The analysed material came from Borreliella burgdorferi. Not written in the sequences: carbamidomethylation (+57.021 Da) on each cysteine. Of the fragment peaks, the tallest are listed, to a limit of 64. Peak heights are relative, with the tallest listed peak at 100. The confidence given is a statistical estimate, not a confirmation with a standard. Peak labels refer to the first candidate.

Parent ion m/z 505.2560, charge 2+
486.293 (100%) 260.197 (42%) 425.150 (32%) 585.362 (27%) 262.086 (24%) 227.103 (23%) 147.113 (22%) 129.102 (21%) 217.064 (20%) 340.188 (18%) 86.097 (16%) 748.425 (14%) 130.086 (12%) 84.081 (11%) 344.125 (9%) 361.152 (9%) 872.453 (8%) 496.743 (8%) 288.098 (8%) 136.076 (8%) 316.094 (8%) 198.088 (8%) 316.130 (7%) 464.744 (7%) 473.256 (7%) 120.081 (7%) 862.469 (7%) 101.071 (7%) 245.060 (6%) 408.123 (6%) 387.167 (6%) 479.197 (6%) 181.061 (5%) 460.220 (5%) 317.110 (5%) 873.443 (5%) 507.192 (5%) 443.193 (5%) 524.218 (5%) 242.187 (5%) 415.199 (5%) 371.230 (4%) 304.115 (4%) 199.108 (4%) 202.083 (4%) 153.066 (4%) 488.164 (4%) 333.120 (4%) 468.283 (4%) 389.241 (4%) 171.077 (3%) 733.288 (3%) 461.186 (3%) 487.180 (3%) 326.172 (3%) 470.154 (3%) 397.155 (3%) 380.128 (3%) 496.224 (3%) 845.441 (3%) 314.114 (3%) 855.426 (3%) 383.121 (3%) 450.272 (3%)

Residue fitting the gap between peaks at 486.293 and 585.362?
Observed 99.069, residue mass 99.068, matched to valine (V).

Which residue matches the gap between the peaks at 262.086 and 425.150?
Subtraction gives 163.064, which matches the residue mass of tyrosine (Y) (163.063).

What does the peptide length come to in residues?
8 residues in total.

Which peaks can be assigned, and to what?
147.113 y1, 260.197 y2, 389.241 y3, 486.293 y4, 585.362 y5, 748.425 y6, 862.469 y7, 262.086 b2, 425.150 b3, 524.218 b4, 129.102 y1-H2O, 130.086 y1-NH3, 242.187 y2-H2O, 371.230 y3-H2O, 468.283 y4-H2O, 845.441 y7-NH3, 198.088 b2-CH4SO, 245.060 b2-NH3, 361.152 b3-CH4SO, 408.123 b3-NH3, 460.220 b4-CH4SO, 507.192 b4-NH3, 733.288 b6-NH3, 397.155 a3, 496.224 a4, 473.256 parent-CH4SO^2, 496.743 parent-NH3^2, 199.108 internal PE-CO, 227.103 internal PE, 326.172 internal VPE, 340.188 internal PEL, 84.081 immonium K-NH3, 86.097 immonium L/I, 136.076 immonium Y

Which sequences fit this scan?
M[+15.9949]NYVPELK - high